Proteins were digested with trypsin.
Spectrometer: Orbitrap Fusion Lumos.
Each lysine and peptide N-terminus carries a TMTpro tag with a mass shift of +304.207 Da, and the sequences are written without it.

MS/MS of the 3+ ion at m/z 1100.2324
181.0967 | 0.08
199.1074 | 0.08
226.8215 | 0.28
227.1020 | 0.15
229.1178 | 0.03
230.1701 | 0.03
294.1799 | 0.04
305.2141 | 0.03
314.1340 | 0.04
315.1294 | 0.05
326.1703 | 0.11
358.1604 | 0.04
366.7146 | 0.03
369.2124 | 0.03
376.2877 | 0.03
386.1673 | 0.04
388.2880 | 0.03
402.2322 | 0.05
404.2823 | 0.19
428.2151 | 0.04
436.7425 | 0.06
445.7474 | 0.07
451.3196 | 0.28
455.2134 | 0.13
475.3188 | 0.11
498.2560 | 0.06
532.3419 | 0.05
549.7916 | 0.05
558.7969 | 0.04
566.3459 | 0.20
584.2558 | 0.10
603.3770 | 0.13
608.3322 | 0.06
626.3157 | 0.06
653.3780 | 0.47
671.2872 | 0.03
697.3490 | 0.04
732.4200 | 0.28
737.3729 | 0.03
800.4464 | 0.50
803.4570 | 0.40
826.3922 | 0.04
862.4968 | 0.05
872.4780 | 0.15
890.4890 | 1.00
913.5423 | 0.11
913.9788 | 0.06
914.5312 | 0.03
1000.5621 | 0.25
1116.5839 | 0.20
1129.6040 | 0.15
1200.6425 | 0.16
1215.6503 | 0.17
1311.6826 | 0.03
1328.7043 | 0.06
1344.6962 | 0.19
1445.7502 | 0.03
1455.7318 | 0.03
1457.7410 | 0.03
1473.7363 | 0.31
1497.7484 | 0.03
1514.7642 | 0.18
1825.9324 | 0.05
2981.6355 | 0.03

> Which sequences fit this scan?
1. VAGAEASPEVEEPTIGEQAESLFSDK (prob. 99%)

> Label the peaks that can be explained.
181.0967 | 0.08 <internal PT-H2O>
199.1074 | 0.08 <internal PT>
226.8215 | 0.28 <?>
227.1020 | 0.15 <internal PE>
229.1178 | 0.03 <internal EV>
230.1701 | 0.03 <?>
294.1799 | 0.04 <?>
305.2141 | 0.03 <whole tag>
314.1340 | 0.04 <internal SPE>
315.1294 | 0.05 <internal GEQ>
326.1703 | 0.11 <internal PEV>
358.1604 | 0.04 <internal EVE>
366.7146 | 0.03 <?>
369.2124 | 0.03 <internal PTIG>
376.2877 | 0.03 <a1>
386.1673 | 0.04 <internal GEQA>
388.2880 | 0.03 <?>
402.2322 | 0.05 <?>
404.2823 | 0.19 <b1>
428.2151 | 0.04 <internal IGEQ>
436.7425 | 0.06 <?>
445.7474 | 0.07 <?>
451.3196 | 0.28 <y1>
455.2134 | 0.13 <internal PEVE>
475.3188 | 0.11 <b2>
498.2560 | 0.06 <internal PTIGE>
532.3419 | 0.05 <b3>
549.7916 | 0.05 <?>
558.7969 | 0.04 <?>
566.3459 | 0.20 <y2>
584.2558 | 0.10 <internal PEVEE>
603.3770 | 0.13 <b4>
608.3322 | 0.06 <?>
626.3157 | 0.06 <internal PTIGEQ>
653.3780 | 0.47 <y3>
671.2872 | 0.03 <?>
697.3490 | 0.04 <?>
732.4200 | 0.28 <b5>
737.3729 | 0.03 <?>
800.4464 | 0.50 <y4>
803.4570 | 0.40 <b6>
826.3922 | 0.04 <?>
862.4968 | 0.05 <a7>
872.4780 | 0.15 <b7-H2O>
890.4890 | 1.00 <b7>
913.5423 | 0.11 <?>
913.9788 | 0.06 <?>
914.5312 | 0.03 <?>
1000.5621 | 0.25 <y6>
1116.5839 | 0.20 <b9>
1129.6040 | 0.15 <y7>
1200.6425 | 0.16 <y8>
1215.6503 | 0.17 <b10>
1311.6826 | 0.03 <y9-NH3>
1328.7043 | 0.06 <y9>
1344.6962 | 0.19 <b11>
1445.7502 | 0.03 <a12>
1455.7318 | 0.03 <b12-H2O>
1457.7410 | 0.03 <y10>
1473.7363 | 0.31 <b12>
1497.7484 | 0.03 <y11-NH3>
1514.7642 | 0.18 <y11>
1825.9324 | 0.05 <y14>
2981.6355 | 0.03 <?>

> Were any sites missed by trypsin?
Missed sites: 0.

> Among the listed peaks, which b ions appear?
b1, b2, b3, b4, b5, b6, b7, b9, b10, b11 and b12.